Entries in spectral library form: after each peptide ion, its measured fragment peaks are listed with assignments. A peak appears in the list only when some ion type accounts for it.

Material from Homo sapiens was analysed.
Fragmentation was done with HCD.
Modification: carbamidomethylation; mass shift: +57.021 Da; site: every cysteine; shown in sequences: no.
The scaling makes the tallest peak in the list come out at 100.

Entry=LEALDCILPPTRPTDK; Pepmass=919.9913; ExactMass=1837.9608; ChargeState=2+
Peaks
129.102 2 = y_1-H2O; 147.113 2 = y_1; 215.139 8 = a_2
243.134 23 = b_2; 246.127 4 = int CI-CO; 262.141 2 = y_2
274.122 6 = int CI; 276.065 4 = int DC; 300.156 4 = int ALD
314.171 26 = b_3; 387.205 3 = int CIL; 389.149 12 = int LDC
399.260 2 = a_4; 427.255 4 = b_4; 429.197 5 = int EALD
452.261 4 = int PPTR; 456.250 3 = y_8^2; 460.186 3 = int ALDC
460.241 3 = y_4; 502.234 5 = int LDCI; 524.274 2 = b_5-H2O
542.281 5 = b_5; 684.299 2 = b_6-H2O; 702.313 8 = b_6
787.400 2 = a_7; 814.442 8 = y_7; 815.396 4 = b_7
893.489 5 = y_8-H2O; 894.473 6 = y_8-NH3; 911.495 100 = y_8
1024.579 25 = y_9; 1137.663 8 = y_10; 1297.689 8 = y_11
1412.719 6 = y_12
ID confidence: 0.99

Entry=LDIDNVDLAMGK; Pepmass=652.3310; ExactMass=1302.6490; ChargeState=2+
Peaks
129.102 14 = y_1-H2O; 147.113 20 = y_1; 201.123 76 = a_2
204.134 42 = y_2; 229.118 100 = b_2; 230.077 16 = int DN
300.155 13 = int DLA; 335.173 35 = y_3; 342.202 43 = b_3
406.210 36 = y_4; 519.298 21 = y_5; 634.320 59 = y_6
733.393 22 = y_7; 847.436 40 = y_8; 962.461 81 = y_9
1075.546 37 = y_10; 1190.572 28 = y_11
ID confidence: 0.99

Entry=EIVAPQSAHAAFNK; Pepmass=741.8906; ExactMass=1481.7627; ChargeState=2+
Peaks
110.072 10 = imm(H); 120.081 7 = imm(F); 129.102 35 = y_1-H2O
130.086 4 = y_1-NH3; 147.113 14 = y_1; 171.113 5 = int VA
215.139 73 = a_2; 225.123 8 = b_2-H2O; 226.119 16 = int PQ
243.134 96 = b_2; 261.157 8 = y_2; 324.191 29 = b_3-H2O
342.202 42 = b_3; 371.192 10 = y_7-NH3^2; 395.231 4 = b_4-H2O
408.222 5 = y_3; 413.242 4 = b_4; 479.259 3 = y_4
521.247 3 = int PQSAH; 527.261 3 = y_10-NH3^2; 535.773 66 = y_10^2
550.298 10 = y_5; 571.287 27 = y_11^2; 592.280 13 = int PQSAHA
620.824 5 = y_12^2; 621.326 5 = b_6-NH3; 687.350 14 = y_6
758.393 5 = y_7; 845.425 17 = y_8; 973.479 4 = y_9
1052.515 5 = y_10-H2O; 1053.518 10 = y_10-NH3; 1070.538 100 = y_10
1141.574 25 = y_11
ID confidence: 0.99

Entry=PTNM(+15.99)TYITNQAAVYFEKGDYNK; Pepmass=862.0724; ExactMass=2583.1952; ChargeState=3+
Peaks
129.102 60 = y_1-H2O; 136.076 67 = imm(Y); 147.113 19 = y_1
171.113 27 = a_2; 199.108 25 = b_2; 216.098 39 = int TN
243.108 31 = int NQ; 244.129 18 = y_2-NH3; 261.156 24 = y_2
262.086 18 = int NM(+15.99); 313.151 16 = b_3; 344.156 38 = int TNQ
385.185 16 = int NQAA; 424.220 40 = y_3; 440.181 16 = int YFE
460.185 32 = b_4; 543.225 21 = b_5-H2O; 561.232 34 = b_5
596.266 63 = y_5; 696.302 20 = a_6; 706.290 20 = b_6-H2O
724.299 68 = b_6; 724.365 61 = y_6; 837.380 100 = b_7
853.406 30 = y_7; 920.421 21 = b_8-H2O; 938.433 27 = b_8
1000.467 62 = y_8; 1052.480 17 = b_9; 1163.537 97 = y_9
1262.604 38 = y_10; 1333.641 46 = y_11; 1404.673 31 = y_12
ID confidence: 0.99